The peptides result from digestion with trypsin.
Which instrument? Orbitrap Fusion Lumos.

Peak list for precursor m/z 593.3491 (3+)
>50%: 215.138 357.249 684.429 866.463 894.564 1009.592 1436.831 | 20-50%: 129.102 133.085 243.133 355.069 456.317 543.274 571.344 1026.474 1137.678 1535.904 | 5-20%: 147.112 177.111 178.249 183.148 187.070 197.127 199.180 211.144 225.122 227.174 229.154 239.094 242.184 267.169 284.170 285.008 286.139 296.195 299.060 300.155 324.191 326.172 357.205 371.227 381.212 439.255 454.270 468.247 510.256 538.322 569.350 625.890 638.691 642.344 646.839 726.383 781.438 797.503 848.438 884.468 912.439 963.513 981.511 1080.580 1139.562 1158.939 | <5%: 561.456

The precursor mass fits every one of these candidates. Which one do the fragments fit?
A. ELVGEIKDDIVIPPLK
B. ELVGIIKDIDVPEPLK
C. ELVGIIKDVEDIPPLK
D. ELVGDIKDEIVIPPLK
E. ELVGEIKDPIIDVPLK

ELVGEIKDPIIDVPLK, listed as E.

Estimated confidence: 99%
Peak labels: 147.112 [y1], 357.249 [y3], 456.317 [y4], 571.344 [y5], 684.429 [y6], 797.503 [y7], 894.564 [y8], 1009.592 [y9], 1137.678 [y10], 569.350 [y10(2+)], 625.890 [y11(2+)], 1436.831 [y13], 1535.904 [y14], 243.133 [b2], 884.468 [b8], 981.511 [b9], 129.102 [y1-H2O], 242.184 [y2-H2O], 225.122 [b2-H2O], 324.191 [b3-H2O], 381.212 [b4-H2O], 510.256 [b5-H2O], 866.463 [b8-H2O], 963.513 [b9-H2O], 215.138 [a2], 183.148 [PI-CO internal], 187.070 [GE internal], 197.127 [VP internal], 199.180 [II-CO internal], 211.144 [PI internal], 227.174 [II internal], 286.139 [VGE internal], 300.155 [GEI internal], 326.172 [DPI internal], 371.227 [EIK internal], 439.255 [DPII internal], 538.322 [PIIDV internal]